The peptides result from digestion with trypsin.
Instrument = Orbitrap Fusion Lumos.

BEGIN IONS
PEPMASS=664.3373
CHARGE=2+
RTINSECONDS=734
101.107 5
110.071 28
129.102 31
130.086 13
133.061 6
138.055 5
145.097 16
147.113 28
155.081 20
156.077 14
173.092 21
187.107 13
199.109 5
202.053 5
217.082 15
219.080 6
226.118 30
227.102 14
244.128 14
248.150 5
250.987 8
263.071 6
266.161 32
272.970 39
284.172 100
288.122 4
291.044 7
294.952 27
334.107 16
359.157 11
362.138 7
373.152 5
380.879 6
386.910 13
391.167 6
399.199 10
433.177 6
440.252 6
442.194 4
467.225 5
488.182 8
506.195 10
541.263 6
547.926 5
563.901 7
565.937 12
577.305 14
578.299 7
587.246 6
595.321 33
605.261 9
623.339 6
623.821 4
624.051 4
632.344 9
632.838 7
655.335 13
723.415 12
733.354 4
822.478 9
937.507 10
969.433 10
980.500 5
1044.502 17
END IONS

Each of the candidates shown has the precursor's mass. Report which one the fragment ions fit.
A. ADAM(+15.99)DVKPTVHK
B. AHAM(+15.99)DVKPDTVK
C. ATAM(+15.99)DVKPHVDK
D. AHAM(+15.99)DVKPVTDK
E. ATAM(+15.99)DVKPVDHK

E, peptide ATAM(+15.99)DVKPVDHK. Matches among the b and y ions: 3 for A, 1 for B, 12 for C, 1 for D and 15 for E.

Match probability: 99%
Annotation: 147.113 y1; 284.172 y2; 399.199 y3; 595.321 y5; 723.415 y6; 822.478 y7; 937.507 y8; 578.299 y10^2; 173.092 b2; 244.128 b3; 391.167 b4; 506.195 b5; 605.261 b6; 733.354 b7; 1044.502 b10; 129.102 y1-H2O; 130.086 y1-NH3; 266.161 y2-H2O; 577.305 y5-H2O; 155.081 b2-H2O; 226.118 b3-H2O; 373.152 b4-H2O; 442.194 b5-CH4SO; 488.182 b5-H2O; 541.263 b6-CH4SO; 587.246 b6-H2O; 980.500 b10-CH4SO; 145.097 a2; 655.335 precursor-H2O^2; 219.080 int(AM(+15.99)); 263.071 int(M(+15.99)D); 334.107 int(AM(+15.99)D); 362.138 int(M(+15.99)DV); 433.177 int(AM(+15.99)DV); 440.252 int(DVKP); 101.107 imm(K); 110.071 imm(H)